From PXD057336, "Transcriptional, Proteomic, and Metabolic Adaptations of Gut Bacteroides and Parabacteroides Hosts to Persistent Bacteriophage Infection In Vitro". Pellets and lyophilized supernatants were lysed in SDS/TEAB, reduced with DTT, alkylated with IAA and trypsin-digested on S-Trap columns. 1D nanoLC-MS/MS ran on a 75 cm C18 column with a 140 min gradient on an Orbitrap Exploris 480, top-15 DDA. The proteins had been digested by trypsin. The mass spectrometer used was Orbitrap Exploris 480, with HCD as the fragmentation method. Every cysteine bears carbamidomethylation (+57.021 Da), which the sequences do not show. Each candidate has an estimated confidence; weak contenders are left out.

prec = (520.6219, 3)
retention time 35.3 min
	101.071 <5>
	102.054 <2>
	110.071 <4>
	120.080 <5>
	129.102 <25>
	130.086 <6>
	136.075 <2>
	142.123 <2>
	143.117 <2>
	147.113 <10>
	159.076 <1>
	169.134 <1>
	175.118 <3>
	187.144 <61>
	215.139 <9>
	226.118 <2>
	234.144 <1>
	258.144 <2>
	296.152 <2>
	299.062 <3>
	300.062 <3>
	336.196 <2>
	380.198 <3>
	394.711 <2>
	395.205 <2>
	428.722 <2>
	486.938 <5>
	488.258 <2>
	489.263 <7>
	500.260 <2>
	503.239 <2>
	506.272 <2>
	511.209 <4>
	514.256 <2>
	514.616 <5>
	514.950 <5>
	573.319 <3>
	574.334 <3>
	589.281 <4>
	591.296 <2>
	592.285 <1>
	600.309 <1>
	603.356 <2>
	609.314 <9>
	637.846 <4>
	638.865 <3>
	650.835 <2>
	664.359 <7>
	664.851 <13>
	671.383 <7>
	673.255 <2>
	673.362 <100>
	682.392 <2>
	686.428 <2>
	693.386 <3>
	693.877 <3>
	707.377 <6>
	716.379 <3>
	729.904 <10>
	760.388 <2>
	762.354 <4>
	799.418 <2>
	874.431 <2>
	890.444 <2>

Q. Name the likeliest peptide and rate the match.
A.
  TIAERSSEQARALK | 0.99

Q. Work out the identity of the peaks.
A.
  673.362 y12²⁺
  187.144 a2
  129.102 y1-H2O
  664.851 y12-NH3²⁺
  147.113 y1
  729.904 y13²⁺
  215.139 b2
  664.359 y12-H2O²⁺
  130.086 y1-NH3
  707.377 b13²⁺
  514.950 prec-NH3³⁺
  486.938 y13³⁺
  514.616 prec-H2O³⁺
  101.071 imm Q
  637.846 y11²⁺
  573.319 y10²⁺
  650.835 b12²⁺
  102.054 imm E
  874.431 b8
  686.428 y6